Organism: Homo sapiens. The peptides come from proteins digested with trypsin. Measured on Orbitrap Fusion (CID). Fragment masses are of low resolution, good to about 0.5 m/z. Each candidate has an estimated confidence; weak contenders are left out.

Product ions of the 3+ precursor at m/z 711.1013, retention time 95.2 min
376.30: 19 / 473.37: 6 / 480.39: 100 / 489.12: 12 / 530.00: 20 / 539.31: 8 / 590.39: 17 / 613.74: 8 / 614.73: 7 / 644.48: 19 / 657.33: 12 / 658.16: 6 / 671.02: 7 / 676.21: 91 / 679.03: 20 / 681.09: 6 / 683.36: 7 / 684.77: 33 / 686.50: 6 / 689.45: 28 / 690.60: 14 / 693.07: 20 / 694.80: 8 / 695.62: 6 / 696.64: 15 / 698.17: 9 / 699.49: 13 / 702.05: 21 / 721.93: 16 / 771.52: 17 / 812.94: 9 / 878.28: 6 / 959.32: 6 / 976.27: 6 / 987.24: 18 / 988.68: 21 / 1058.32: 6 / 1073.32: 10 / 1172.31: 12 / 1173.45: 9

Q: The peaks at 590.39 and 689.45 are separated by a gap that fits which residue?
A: The spacing comes out at 99.06. That corresponds to valine (V), residue mass 99.07.

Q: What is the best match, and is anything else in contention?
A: (tmt)-SLK(tmt)GDVPASEVTLK(tmt) [0.99]

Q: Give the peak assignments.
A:
376.30 → y1
480.39 → b5 2+
489.12 → y2 or y7 2+
530.00 → b6 2+
590.39 → y3
613.74 → b8 2+
644.48 → y10 2+
657.33 → b9 2+
689.45 → y4
690.60 → y4 13C
721.93 → b10 2+
771.52 → b11 2+
812.94 → b12-H2O 2+
878.28 → b13 2+
976.27 → y7
1058.32 → b6
1073.32 → y8

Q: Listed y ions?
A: y1, y3, y4, y7, y8 and y10.

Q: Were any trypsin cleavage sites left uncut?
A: Missed cleavages: 1; C-terminal to K3.

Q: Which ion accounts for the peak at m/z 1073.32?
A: Peak at m/z 1073.32, assigned y8: the last 8 residues (PASEVTLK), charge 1+.